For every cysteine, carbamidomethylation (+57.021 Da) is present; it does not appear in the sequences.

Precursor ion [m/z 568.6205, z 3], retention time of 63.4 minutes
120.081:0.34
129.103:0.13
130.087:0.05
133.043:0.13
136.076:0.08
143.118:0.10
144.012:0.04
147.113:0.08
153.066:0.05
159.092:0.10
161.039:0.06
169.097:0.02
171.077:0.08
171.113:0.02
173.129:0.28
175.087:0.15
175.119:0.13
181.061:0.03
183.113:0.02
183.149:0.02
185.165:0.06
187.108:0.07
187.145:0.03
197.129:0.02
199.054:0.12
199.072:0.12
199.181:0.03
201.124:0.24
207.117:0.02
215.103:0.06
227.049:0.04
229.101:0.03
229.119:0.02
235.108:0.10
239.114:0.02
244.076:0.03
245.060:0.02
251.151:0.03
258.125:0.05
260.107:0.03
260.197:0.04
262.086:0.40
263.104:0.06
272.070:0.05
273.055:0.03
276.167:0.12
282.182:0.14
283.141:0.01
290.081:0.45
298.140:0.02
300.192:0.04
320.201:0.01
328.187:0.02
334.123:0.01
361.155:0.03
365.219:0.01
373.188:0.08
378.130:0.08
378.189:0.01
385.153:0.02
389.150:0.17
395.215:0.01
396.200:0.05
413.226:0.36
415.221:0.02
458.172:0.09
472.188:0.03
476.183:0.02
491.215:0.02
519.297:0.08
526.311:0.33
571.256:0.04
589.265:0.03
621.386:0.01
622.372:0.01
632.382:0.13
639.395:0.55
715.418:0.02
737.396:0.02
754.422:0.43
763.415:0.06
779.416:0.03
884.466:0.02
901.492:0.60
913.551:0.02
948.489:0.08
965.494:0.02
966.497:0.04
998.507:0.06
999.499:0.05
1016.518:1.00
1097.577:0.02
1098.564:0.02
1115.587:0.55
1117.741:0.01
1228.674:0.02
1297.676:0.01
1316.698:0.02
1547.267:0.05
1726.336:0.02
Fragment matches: y1 +R = 175.119; y2 +T = 276.167; y3 +H = 413.226; y3 2+ = 207.117; y4 +L = 526.311; y5 +L = 639.395; y5 2+ = 320.201; y6 +D = 754.422; y7 +F = 901.492; y8 +D = 1016.518; y9 +V = 1115.587; y10 +L = 1228.674; b2 +CE = 290.081; b3 +V = 389.150; b4 +S = 476.183; b5 +L = 589.265; y3-H2O = 395.215; y3-NH3 = 396.200; y5-H2O = 621.386; y5-NH3 = 622.372; y6-NH3 = 737.396; y7-NH3 = 884.466; y8-H2O = 998.507; y8-NH3 = 999.499; y9-H2O = 1097.577; y9-NH3 = 1098.564; b2-H2O = 272.070; b4-H2O = 458.172; b5-H2O = 571.256; a1 = 133.043; a2 = 262.086; a3 = 361.155; internal VS-H2O = 169.097; internal SL-CO = 173.129; internal SL-H2O = 183.113; internal VS = 187.108; internal SL = 201.124; internal VD = 215.103; internal EV = 229.119; internal DF-CO = 235.108; internal HT = 239.114; internal LH = 251.151; internal DF = 263.104; internal VSL-H2O = 282.182; internal VSL = 300.192; internal LVD = 328.187; internal DFD = 378.130; internal SLVD = 415.221; internal DFDL = 491.215; F immonium = 120.081
Shortlist:
1) CEVSLVDFDLLHTR (0.99)
Mods: only the fixed ones | Molecular formula: C74H118N20O24S | Calculated mass: 1702.8349 Da | From protein: TIGR03545 family protein (FUT82_16175, A0A0B7GY81) | Neutral mass: 1702.840 Da

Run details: Experimental condition: organism: Treponema phagedenis; material: cell pellet. Cleavage enzyme: trypsin. Recorded on Q Exactive.